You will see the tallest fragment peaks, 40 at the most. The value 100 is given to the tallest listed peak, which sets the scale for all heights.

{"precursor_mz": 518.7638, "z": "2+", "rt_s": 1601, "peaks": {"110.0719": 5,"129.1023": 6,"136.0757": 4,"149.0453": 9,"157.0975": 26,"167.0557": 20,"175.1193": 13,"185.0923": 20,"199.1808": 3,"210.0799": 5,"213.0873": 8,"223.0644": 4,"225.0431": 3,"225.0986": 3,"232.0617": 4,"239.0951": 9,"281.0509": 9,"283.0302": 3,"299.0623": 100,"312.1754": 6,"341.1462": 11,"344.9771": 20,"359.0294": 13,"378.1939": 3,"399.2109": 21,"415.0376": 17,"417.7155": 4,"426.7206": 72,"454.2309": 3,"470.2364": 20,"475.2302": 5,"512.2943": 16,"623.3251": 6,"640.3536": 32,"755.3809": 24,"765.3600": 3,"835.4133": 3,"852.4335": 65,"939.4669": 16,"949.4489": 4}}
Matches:
- PSPDQISHR [0.99]
Modifications: none
Chemical formula: C43H69N15O15
Precursor mass error: +3.2 ppm
Species: Homo sapiens
Peak assignments: y7^2 = 426.72 | y7 = 852.43 | y5 = 640.35 | a2 = 157.10 | y6 = 755.38 | y3 = 399.21 | b2 = 185.09 | y8^2 = 470.24 | y4 = 512.29 | y8 = 939.47 | y1 = 175.12 | internal PDQ = 341.15 | internal PD = 213.09 | y5-NH3 = 623.33 | y2 = 312.18 | immonium H = 110.07 | y7-H2O^2 = 417.72 | internal SH = 225.10 | y7-NH3 = 835.41 | internal PDQI = 454.23 | y6^2 = 378.19

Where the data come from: organism=Homo sapiens. MS/MS fragmentation: HCD.